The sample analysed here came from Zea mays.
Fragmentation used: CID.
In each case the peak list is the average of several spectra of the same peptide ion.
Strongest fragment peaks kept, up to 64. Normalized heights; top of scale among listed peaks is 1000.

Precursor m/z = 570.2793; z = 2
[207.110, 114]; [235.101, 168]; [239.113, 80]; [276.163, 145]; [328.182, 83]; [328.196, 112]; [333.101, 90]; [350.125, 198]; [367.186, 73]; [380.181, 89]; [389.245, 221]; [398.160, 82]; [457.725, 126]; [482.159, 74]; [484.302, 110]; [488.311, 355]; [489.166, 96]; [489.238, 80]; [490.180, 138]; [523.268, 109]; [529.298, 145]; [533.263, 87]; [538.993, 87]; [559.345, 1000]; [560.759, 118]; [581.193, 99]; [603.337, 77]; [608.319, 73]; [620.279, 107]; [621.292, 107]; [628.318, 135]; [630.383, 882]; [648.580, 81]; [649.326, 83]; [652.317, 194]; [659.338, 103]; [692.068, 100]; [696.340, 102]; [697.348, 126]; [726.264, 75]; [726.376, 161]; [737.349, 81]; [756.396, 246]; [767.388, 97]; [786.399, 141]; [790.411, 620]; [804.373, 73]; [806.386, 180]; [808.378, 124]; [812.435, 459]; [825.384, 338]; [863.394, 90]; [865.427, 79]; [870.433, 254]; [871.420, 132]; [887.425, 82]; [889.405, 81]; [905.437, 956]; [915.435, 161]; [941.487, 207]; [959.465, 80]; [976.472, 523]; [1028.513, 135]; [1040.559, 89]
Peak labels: y_5 at 559.35, y_8 at 905.44, y_6 at 630.38, y_7 at 790.41, y_9 at 976.47, y_4 at 488.31, y_3 at 389.25, b_2 at 235.10, y_2 at 276.16, a_2 at 207.11, b_5 at 581.19, y_8-H2O at 887.43
Putative peptide: YADC(cam)AAVLTR 99%
Modified residues: carbamidomethylation on C4
Calculated mass: 1138.5441 Da
Explained intensity: 44%
Order taken from the database: T9-R10